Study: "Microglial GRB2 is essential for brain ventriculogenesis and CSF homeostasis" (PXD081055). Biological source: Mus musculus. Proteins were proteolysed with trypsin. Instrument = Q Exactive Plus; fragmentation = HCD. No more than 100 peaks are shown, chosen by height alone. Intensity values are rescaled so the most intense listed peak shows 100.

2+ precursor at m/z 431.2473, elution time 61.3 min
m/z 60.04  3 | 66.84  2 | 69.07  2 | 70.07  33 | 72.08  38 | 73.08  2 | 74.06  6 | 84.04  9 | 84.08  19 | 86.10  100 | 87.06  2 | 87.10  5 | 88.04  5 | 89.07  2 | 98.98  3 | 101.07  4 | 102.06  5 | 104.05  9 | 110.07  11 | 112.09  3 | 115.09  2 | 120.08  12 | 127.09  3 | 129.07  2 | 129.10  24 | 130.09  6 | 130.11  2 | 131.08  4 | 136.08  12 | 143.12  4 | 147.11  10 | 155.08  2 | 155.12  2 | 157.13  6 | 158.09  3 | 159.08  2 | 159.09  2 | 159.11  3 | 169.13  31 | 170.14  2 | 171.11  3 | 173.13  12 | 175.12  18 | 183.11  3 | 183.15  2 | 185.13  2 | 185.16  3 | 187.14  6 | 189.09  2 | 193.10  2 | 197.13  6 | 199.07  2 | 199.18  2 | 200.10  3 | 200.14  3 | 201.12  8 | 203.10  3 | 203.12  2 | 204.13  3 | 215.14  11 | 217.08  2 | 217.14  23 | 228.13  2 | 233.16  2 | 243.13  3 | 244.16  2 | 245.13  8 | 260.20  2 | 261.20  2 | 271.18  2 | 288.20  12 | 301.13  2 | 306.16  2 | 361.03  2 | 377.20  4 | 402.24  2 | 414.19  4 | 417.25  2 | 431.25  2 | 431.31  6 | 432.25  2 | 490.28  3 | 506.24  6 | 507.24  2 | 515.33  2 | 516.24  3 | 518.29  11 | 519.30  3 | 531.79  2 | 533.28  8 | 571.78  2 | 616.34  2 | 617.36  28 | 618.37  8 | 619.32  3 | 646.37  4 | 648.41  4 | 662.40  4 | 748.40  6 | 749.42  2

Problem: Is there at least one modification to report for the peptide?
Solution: None.

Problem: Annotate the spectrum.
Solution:
* 175.12 = y1 +R
* 288.20 = y2 +I
* 417.25 = y3 +E
* 518.29 = y4 +T
* 617.36 = y5 +V
* 748.40 = y6 +M
* 245.13 = b2 +LM
* 158.09 = y1-NH3
* 271.18 = y2-NH3
* 217.14 = a2
* 72.08 = immonium V
* 74.06 = immonium T
* 84.04 = immonium E-H2O
* 86.10 = immonium L/I
* 102.06 = immonium E
* 104.05 = immonium M
* 112.09 = immonium R-NH3
* 73.08 = immonium V M+1
* 87.10 = immonium L/I M+1
* 519.30 = y4 M+1
* 618.37 = y5 M+1

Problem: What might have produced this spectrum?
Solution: LMVTEIR
Confidence: 0.99